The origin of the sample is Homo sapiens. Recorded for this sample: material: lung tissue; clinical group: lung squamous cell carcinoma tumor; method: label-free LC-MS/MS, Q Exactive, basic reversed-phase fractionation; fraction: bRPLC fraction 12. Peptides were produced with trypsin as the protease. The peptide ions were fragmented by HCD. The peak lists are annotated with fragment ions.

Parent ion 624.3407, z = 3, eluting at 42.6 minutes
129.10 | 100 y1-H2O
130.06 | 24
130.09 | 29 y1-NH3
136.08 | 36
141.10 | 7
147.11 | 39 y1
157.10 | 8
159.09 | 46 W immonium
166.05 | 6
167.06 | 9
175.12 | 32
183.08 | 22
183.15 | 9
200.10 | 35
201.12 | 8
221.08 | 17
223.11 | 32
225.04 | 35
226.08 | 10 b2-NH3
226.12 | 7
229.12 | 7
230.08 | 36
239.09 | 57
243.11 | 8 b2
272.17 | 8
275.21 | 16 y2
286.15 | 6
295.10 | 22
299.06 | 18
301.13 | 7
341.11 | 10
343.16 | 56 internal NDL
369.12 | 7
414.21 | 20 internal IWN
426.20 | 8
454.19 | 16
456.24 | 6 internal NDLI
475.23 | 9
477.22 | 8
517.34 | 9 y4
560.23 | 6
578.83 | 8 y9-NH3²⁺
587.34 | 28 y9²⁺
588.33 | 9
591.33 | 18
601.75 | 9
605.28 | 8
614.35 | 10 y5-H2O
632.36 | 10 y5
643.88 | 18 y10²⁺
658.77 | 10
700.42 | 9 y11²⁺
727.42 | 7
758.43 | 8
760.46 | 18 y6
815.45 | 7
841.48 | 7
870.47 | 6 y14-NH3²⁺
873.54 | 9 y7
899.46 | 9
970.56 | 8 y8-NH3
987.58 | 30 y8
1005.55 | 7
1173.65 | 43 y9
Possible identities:
1. [+43.0058]-AQNDLIWNIKDELKK (very high)
Chemical formula: C83H135N23O26; Error: +2.9 ppm; Explained intensity: 47%; Bonds covered: 11 of 14; Species: Homo sapiens; Order not shown by the fragments: A1-Q2, N3-D4, E12-L13